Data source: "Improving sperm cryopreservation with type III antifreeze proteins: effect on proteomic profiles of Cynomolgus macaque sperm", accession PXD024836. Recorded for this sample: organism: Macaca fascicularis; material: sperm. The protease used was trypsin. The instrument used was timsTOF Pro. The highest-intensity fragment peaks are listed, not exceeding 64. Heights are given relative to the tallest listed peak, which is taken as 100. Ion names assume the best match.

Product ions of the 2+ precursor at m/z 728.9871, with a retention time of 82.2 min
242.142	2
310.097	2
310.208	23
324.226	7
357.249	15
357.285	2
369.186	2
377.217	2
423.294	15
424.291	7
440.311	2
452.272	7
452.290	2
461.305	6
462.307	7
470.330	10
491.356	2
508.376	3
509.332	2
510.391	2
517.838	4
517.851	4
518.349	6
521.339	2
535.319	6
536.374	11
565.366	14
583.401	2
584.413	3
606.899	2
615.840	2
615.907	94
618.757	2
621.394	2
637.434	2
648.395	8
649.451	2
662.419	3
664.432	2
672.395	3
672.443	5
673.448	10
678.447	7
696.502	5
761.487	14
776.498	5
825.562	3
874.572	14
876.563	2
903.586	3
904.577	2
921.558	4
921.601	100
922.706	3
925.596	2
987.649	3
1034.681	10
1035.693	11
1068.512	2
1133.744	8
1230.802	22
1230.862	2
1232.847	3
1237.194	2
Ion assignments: 357.249 = y3 +PIK; 470.330 = y4 +I; 696.502 = y6 +LI; 921.601 = y8 +PQ; 461.305 = y8++; 1034.681 = y9 +L; 517.851 = y9++; 1133.744 = y10 +V; 1230.802 = y11 +P; 615.907 = y11++; 672.443 = y12++ +L; 324.226 = b3 +ILP; 423.294 = b4 +V; 536.374 = b5 +L; 761.487 = b7 +PQ; 874.572 = b8 +L; 987.649 = b9 +I; 904.577 = y8-NH3; 509.332 = y9-NH3++; 310.208 = int. LPV; 535.319 = int. PVLPQ; 565.366 = int. PQLII; 662.419 = int. PQLIIP; 1035.693 = y9 isotope
Top candidate: ILPVLPQLIIPIK
Assignment confidence: 50%
Other candidates: ILPVIPQLIIPIK (confidence 50%)
Neutral mass: 1455.960 Da